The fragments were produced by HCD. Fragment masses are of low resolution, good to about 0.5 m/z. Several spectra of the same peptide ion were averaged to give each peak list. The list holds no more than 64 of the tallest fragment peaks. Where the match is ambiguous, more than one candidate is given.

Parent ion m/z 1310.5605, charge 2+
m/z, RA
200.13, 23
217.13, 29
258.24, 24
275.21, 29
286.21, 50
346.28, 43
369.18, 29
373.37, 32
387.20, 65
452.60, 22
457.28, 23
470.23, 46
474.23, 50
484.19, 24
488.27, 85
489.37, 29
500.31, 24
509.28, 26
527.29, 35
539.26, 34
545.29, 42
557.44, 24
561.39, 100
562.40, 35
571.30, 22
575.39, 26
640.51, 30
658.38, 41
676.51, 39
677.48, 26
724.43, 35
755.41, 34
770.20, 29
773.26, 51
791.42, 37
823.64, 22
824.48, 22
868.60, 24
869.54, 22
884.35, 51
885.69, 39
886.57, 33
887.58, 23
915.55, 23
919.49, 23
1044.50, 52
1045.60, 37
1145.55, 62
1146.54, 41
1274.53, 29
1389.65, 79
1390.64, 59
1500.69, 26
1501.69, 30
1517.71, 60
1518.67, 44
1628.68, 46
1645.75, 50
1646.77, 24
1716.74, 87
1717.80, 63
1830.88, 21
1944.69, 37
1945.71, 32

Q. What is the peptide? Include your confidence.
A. TDSTTGIDIAQQDETC(cam)C(cam)YSQAQK
Match confidence: almost certain
Runners-up: none

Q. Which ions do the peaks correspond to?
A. {"b2-NH3": 200.13, "b2": 217.13, "y2-NH3": 258.24, "y2": 275.21, "b3-H2O": 286.21, "y3": 346.28, "b4-H2O": 387.20, "y4-NH3": 457.28, "y4": 474.23, "b5-H2O": 488.27, "b5-H2O isotope": 489.37, "b6-H2O": 545.29, "y5": 561.39, "y5 isotope": 562.40, "b7-H2O": 658.38, "b7": 676.51, "y6": 724.43, "b8": 791.42, "y13^2": 823.64, "y7": 884.35, "y15^2": 915.55, "y8": 1044.50, "y8 isotope": 1045.60, "y9": 1145.55, "y9 isotope": 1146.54, "y10": 1274.53, "y11": 1389.65, "y11 isotope": 1390.64, "y12-NH3": 1500.69, "y12": 1517.71, "y12 isotope": 1518.67, "y13": 1645.75, "y13 isotope": 1646.77, "y14": 1716.74, "y14 isotope": 1717.80, "y16": 1944.69, "y16 isotope": 1945.71}

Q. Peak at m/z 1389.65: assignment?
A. That's y11 at m/z 1389.65, in other words the last 11 residues (DETCCYSQAQK), charge 1+.

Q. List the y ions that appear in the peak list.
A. y2, y3, y4, y5, y6, y7, y8, y9, y10, y11, y12, y13, y14, y15 and y16.